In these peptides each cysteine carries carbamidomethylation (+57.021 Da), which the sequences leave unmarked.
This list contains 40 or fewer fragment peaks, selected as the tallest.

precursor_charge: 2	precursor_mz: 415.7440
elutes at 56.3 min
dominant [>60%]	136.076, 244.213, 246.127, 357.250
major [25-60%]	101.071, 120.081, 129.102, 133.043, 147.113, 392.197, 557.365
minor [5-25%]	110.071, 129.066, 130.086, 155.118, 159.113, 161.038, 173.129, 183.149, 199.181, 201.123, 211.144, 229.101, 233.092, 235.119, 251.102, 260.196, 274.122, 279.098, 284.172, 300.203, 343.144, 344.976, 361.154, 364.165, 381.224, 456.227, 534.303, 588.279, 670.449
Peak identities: 147.113 is y1 +K, 260.196 is y2 +L, 357.250 is y3 +P, 557.365 is y5 +SL, 670.449 is y6 +L, 274.122 is b2 +CL, 361.154 is b3 +S, 129.102 is y1-H2O, 130.086 is y1-NH3, 343.144 is b3-H2O, 456.227 is b4-H2O, 133.043 is a1, 246.127 is a2
Hits:
#1 CLSLPLK 99%
Formula: C37H67N9O10S; Monoisotopic mass: 829.4732 Da; Bonds covered: 6 of 6; Protein match: Antigenic protein P1 (EHI_015380, P20302); Neutral mass: 829.473 Da; Order taken from the database: none

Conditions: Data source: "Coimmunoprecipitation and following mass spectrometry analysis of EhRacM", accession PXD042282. Organism of origin: Entamoeba histolytica HM-1:IMSS. Sample conditions: strain: HM-1:IMSS; material: trophozoites; genotype: empty vector (pEhEx-HA mock); treatment: DSP crosslinking; medium: BIS medium; extract: anti-HA co-immunoprecipitation eluate. Enzyme: trypsin. Spectrometer: Orbitrap Fusion Lumos.